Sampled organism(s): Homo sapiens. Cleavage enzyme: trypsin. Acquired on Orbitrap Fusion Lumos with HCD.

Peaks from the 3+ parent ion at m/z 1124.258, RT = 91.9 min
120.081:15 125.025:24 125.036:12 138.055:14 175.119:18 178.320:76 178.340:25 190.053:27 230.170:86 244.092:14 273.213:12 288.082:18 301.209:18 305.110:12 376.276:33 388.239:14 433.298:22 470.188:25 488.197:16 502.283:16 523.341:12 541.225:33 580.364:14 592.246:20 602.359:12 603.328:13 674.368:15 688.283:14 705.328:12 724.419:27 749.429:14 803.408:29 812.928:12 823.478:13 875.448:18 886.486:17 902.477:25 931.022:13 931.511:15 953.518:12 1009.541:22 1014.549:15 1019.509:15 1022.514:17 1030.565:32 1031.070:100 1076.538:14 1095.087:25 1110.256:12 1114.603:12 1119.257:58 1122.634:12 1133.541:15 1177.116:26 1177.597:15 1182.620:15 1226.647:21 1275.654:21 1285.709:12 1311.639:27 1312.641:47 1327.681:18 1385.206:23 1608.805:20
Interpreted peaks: {"230.170": "whole tag", "376.276": "y1", "1030.565": "y18²⁺", "803.408": "b6", "1311.639": "b10", "724.419": "y5", "902.477": "b7", "1009.541": "y8", "1226.647": "y21-NH3²⁺", "301.209": "b1", "502.283": "b3", "120.081": "imm(F)", "674.368": "b5", "388.239": "b2", "580.364": "y3", "603.328": "b4", "823.478": "y6", "273.213": "a1", "1122.634": "y9", "523.341": "y2"}
Proposed peptides:
* (tmt)-ASNTAEVFFDGVRVPSENVLGEVGSGFK(tmt): 99%
Monoisotopic mass: 3369.7611 Da | Matched intensity: 32% | Protein's organism: Homo sapiens | Order taken from the database: F8-D10, G11-V19, G21-E22, G24-S25